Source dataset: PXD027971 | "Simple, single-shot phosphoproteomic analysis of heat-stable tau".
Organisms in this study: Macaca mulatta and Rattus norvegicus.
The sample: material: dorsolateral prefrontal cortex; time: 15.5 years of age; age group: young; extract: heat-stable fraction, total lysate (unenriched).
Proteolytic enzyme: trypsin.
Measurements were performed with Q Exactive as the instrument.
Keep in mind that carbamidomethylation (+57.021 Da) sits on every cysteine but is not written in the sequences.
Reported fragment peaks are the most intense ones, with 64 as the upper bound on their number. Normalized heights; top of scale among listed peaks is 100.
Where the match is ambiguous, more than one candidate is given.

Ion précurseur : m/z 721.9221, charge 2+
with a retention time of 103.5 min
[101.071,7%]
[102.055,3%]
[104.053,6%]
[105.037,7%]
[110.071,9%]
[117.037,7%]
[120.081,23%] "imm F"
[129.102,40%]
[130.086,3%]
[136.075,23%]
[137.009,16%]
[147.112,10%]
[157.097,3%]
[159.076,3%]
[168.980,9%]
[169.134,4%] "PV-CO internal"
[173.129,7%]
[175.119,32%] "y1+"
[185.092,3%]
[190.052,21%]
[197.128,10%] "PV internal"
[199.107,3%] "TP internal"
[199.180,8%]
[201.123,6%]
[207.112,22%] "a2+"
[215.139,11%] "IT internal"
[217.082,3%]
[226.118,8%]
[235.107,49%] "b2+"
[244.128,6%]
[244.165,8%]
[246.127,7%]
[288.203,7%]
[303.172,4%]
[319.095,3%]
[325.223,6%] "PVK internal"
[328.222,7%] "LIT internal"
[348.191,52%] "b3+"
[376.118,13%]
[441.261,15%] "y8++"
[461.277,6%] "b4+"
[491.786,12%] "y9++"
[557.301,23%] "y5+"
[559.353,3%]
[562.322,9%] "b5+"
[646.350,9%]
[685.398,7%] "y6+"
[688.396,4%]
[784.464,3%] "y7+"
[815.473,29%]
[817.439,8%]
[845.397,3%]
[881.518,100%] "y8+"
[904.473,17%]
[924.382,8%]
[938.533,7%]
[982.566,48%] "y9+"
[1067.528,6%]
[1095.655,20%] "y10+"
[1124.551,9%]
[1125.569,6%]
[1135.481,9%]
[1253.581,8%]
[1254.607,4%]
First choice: SFLITPVKPAVDR
Chance of being right: 99%
PTMs: none
Formula: C67H111N17O18
Precursor mass error: +0.2 ppm
Intensity explained: 55%
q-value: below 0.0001
Protein: CRACD like (CRACDL, A0A1D5Q703)
Position in protein: 974-986